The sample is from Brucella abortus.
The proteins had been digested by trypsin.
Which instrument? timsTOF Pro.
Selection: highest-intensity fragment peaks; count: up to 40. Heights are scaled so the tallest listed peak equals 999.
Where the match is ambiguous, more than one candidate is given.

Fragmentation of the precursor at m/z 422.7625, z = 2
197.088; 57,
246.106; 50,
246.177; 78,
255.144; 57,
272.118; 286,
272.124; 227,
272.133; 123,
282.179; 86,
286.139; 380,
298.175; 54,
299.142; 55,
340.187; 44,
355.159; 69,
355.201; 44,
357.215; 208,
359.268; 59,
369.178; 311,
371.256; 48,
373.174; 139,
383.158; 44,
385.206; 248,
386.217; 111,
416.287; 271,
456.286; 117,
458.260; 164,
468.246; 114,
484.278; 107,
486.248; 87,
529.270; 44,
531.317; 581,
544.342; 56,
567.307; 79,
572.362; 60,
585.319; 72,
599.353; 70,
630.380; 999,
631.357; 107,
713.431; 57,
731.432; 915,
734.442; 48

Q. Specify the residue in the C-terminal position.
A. K = lysine.

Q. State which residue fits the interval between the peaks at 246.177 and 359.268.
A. For a gap of 113.091, the match is leucine or isoleucine (L/I), with residue mass 113.084.

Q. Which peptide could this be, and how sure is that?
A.
- LTVDGLVK - very strong, 99%

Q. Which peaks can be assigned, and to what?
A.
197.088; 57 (unknown),
246.106; 50 (unknown),
246.177; 78 (y2),
255.144; 57 (unknown),
272.118; 286 (unknown),
272.124; 227 (int VDG),
272.133; 123 (unknown),
282.179; 86 (unknown),
286.139; 380 (int DGL),
298.175; 54 (unknown),
299.142; 55 (unknown),
340.187; 44 (unknown),
355.159; 69 (unknown),
355.201; 44 (unknown),
357.215; 208 (y7-H2O 2+),
359.268; 59 (y3),
369.178; 311 (unknown),
371.256; 48 (unknown),
373.174; 139 (int TVDG),
383.158; 44 (unknown),
385.206; 248 (int VDGL),
386.217; 111 (unknown),
416.287; 271 (y4),
456.286; 117 (unknown),
458.260; 164 (a5),
468.246; 114 (b5-H2O),
484.278; 107 (unknown),
486.248; 87 (b5),
529.270; 44 (unknown),
531.317; 581 (y5),
544.342; 56 (unknown),
567.307; 79 (unknown),
572.362; 60 (unknown),
585.319; 72 (unknown),
599.353; 70 (unknown),
630.380; 999 (y6),
631.357; 107 (unknown),
713.431; 57 (y7-H2O),
731.432; 915 (y7),
734.442; 48 (unknown)

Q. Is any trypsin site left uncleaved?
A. No, none.

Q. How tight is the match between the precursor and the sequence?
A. +4.6 ppm, based on a calculated m/z of 422.7606.

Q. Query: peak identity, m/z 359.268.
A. Ion y3 is the peak at m/z 359.268: the last 3 residues (LVK), charge 1+.

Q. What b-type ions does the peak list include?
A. b5.